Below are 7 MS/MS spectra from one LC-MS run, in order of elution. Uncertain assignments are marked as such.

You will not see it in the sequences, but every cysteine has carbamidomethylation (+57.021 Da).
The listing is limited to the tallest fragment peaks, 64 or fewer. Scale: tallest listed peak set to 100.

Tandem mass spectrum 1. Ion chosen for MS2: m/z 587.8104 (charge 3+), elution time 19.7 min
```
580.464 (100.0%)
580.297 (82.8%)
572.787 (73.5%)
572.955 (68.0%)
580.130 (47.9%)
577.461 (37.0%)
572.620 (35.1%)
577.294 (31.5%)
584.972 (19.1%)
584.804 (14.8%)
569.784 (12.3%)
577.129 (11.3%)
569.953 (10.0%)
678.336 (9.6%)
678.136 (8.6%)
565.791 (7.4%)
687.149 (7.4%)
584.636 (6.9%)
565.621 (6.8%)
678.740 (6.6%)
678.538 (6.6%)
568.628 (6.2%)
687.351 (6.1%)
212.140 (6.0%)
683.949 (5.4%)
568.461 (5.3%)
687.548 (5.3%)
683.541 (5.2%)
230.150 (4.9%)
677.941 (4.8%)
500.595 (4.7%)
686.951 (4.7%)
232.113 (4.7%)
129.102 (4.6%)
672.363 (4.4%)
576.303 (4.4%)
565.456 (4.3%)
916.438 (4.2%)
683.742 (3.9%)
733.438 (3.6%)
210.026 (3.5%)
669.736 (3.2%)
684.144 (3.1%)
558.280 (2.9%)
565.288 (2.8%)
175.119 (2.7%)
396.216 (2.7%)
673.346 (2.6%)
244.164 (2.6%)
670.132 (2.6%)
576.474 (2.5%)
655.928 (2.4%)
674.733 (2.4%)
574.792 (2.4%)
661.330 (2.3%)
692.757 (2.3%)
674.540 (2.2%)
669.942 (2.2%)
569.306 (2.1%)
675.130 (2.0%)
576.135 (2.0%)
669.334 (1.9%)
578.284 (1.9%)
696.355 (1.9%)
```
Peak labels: nothing assigned
Peptide matches: no confident match

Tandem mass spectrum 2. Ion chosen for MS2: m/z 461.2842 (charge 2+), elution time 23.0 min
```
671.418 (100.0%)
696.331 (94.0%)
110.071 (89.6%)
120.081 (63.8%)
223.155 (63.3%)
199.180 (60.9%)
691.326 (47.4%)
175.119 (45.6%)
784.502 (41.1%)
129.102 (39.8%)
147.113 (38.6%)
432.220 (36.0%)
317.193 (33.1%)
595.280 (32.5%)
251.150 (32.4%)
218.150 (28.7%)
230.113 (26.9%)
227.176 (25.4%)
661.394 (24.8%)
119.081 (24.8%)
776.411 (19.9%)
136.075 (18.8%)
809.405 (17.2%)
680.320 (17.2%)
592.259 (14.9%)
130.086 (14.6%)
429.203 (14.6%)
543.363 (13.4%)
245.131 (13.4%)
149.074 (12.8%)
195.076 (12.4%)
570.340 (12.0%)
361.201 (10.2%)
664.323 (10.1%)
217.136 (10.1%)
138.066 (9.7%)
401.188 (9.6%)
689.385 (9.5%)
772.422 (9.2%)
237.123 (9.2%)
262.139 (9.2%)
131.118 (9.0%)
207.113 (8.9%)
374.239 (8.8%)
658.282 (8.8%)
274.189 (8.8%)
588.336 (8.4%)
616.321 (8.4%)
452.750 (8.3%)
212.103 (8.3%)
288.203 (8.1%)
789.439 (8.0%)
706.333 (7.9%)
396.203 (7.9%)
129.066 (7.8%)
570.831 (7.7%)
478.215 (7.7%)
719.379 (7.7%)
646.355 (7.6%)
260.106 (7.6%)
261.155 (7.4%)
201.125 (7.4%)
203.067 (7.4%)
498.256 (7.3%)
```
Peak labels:
- 175.119: y1
- 288.203: y2
- 543.363: y5
- 671.418: y6
- 784.502: y7
- 251.150: b2
- 361.201: b3-H2O
- 223.155: a2
- 110.071: H immonium
Peptide matches:
1. HIQALAIR	80%

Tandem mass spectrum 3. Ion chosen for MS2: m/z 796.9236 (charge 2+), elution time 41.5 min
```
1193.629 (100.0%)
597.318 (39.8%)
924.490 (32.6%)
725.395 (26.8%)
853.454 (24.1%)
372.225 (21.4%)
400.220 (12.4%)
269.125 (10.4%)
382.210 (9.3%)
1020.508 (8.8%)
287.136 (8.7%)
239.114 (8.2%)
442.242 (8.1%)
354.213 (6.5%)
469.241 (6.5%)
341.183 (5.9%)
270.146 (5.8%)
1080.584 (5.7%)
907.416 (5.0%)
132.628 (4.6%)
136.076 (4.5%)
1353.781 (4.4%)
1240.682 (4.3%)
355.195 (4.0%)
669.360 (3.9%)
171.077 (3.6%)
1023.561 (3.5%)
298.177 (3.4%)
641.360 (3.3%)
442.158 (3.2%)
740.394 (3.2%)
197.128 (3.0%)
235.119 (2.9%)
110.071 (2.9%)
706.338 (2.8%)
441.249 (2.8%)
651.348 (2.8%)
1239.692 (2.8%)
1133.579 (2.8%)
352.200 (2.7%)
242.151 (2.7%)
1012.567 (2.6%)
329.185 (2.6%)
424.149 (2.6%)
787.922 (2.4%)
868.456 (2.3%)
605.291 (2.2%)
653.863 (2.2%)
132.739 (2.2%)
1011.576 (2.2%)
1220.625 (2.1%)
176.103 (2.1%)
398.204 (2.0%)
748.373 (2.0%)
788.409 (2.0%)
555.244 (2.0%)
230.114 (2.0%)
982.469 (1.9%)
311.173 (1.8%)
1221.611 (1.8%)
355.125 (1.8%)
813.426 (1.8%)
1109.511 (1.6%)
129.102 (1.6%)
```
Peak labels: nothing assigned
Peptide matches: none found

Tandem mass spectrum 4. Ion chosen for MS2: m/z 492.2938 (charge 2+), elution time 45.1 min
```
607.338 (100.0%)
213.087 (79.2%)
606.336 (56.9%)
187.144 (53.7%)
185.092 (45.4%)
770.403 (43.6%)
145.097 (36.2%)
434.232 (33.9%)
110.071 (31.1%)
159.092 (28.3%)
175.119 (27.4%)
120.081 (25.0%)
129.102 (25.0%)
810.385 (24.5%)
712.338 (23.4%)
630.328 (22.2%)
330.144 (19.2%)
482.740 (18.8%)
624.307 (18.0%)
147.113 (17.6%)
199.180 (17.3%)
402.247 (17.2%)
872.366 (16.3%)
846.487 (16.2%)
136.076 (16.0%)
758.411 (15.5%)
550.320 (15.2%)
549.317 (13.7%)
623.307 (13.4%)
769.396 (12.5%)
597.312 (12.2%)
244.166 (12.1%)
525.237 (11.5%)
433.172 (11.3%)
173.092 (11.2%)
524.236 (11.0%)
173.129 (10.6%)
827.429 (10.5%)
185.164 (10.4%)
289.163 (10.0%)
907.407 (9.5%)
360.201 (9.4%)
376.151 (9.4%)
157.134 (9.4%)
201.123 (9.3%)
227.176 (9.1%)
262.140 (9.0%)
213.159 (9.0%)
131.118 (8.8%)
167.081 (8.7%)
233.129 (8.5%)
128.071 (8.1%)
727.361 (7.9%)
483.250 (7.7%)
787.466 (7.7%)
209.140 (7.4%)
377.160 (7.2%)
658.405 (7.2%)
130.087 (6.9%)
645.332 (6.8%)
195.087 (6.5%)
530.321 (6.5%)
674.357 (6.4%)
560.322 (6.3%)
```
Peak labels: nothing assigned
Peptide matches: unidentified

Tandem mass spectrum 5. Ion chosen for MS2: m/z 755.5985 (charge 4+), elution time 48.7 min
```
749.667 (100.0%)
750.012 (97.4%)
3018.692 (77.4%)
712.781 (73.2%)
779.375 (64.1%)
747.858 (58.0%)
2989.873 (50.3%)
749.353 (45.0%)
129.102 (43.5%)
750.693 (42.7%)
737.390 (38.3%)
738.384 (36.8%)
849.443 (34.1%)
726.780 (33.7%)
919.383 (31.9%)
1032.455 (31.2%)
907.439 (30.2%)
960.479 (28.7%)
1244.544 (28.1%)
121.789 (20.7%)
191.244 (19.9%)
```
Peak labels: nothing assigned
Peptide matches: not identified

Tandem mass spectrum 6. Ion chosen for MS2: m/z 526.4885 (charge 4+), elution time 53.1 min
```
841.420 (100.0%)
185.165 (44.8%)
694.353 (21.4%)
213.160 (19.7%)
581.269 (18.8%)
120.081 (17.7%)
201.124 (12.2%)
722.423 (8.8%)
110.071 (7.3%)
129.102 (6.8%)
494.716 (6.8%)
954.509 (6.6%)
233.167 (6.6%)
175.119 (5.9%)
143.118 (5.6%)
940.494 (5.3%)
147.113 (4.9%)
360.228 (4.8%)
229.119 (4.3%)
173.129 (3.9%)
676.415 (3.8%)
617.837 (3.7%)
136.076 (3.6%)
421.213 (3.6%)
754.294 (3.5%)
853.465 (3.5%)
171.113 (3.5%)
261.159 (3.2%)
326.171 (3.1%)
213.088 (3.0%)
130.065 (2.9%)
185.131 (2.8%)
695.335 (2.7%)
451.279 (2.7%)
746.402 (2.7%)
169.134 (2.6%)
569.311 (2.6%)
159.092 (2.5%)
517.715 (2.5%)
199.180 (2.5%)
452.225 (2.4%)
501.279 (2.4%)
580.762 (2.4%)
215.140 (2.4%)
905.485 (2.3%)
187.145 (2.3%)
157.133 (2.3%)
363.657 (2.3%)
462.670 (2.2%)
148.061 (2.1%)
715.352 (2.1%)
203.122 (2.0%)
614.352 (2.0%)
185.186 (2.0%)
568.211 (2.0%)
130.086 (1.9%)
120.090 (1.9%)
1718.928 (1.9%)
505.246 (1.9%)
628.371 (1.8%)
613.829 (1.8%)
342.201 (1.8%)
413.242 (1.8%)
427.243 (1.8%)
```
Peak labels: nothing assigned
Peptide matches: unidentified
Some peaks fit a peptide that may have been co-isolated: VIFLENYR (2+), giving y1 175.119, b2 213.160, b3 360.228, y3 452.225, y4 581.269, y5 694.353, y6 841.420, y7 954.509

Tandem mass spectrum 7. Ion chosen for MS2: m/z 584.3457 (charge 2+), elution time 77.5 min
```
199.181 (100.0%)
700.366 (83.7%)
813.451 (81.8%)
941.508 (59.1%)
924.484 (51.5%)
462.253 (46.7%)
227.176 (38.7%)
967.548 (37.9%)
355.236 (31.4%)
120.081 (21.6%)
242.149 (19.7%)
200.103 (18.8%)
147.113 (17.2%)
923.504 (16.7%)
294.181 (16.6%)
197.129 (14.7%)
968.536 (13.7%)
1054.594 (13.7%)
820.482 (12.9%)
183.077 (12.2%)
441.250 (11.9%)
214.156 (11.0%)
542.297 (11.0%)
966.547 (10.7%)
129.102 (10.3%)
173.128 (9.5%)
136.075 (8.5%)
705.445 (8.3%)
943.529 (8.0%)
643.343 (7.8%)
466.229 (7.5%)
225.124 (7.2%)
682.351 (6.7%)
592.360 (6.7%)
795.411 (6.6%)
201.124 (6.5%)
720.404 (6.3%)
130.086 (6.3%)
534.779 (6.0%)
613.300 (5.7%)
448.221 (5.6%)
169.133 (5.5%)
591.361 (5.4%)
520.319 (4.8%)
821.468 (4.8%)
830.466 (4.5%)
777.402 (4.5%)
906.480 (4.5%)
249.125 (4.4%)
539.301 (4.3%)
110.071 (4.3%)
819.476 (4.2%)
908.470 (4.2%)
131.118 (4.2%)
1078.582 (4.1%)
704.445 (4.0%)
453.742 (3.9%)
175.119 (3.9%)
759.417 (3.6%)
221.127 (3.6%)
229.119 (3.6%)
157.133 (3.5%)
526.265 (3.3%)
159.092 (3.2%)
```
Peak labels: nothing assigned
Peptide matches: no reliable match

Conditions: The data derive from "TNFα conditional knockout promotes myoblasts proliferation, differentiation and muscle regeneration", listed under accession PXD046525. The sample was prepared from Mus musculus. Sample conditions: material: primary myoblasts; genotype: floxed control (Tnf flox); time: 2 days differentiation; extract: nuclear protein fraction. The proteins had been digested by trypsin. The mass spectrometer used was Orbitrap Exploris 480, with HCD as the fragmentation method.